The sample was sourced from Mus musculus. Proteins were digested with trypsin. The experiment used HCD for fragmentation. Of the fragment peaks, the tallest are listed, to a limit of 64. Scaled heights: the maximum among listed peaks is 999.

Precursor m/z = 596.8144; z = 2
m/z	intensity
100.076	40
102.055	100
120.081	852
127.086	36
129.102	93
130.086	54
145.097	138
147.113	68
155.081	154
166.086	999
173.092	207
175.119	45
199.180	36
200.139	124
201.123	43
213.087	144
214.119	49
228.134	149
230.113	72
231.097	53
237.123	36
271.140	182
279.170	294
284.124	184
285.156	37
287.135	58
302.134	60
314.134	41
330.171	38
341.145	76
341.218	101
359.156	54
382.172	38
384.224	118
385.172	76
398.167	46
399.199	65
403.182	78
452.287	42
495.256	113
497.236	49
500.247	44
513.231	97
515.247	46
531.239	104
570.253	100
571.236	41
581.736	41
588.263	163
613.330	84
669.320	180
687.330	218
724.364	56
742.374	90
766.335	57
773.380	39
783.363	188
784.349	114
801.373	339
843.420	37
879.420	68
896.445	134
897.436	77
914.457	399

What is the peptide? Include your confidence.
- ATETQGVNLLF - confident

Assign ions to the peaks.
immonium E 102.055, immonium F 120.081, a2 145.097, b2-H2O 155.081, y1 166.086, b2 173.092, internal NL-CO 200.139, internal TE-H2O 213.087, internal VN 214.119, internal NL 228.134, internal TQ 230.113, internal TE 231.097, internal GVN 271.140, y2 279.170, b3-H2O 284.124, internal QGV 285.156, internal TQG 287.135, b3 302.134, internal ETQ-H2O 341.145, internal NLL 341.218, internal ETQ 359.156, internal GVNL 384.224, b4-H2O 385.172, internal QGVN 399.199, b4 403.182, b5-H2O 513.231, b5 531.239, b6-H2O 570.253, b6-NH3 571.236, b6 588.263, b7-H2O 669.320, b7 687.330, a8 773.380, b8-H2O 783.363, b8-NH3 784.349, b8 801.373, b9-H2O 896.445, b9-NH3 897.436, b9 914.457